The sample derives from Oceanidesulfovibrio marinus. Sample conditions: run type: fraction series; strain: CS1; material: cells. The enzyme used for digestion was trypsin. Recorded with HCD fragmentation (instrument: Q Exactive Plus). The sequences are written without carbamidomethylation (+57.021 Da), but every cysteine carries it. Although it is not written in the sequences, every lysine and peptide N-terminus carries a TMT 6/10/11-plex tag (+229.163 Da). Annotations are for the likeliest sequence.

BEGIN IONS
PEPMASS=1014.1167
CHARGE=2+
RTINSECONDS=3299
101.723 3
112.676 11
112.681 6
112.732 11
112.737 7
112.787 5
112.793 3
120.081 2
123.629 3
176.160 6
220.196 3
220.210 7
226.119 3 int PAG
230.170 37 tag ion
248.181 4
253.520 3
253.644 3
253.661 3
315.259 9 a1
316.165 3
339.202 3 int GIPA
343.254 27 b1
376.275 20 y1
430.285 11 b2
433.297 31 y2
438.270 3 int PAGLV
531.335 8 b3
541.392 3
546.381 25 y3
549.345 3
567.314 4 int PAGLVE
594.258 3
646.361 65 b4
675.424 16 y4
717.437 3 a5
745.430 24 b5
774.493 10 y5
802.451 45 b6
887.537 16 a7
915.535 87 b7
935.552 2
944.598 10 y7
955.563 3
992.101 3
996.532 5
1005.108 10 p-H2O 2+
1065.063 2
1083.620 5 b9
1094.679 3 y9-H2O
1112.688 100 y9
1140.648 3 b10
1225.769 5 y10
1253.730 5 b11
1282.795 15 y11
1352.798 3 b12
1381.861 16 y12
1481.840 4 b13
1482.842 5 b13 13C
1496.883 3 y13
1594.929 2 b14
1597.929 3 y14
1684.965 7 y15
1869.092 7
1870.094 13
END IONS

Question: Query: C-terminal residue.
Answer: Lysine, written K.

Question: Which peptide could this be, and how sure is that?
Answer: LSTDVGIPAGLVELGK
Posterior probability: 99%

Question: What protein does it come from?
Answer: Iron-containing alcohol dehydrogenase (DQK91_21595, A0A6P1Z9T4), residues 334 to 349.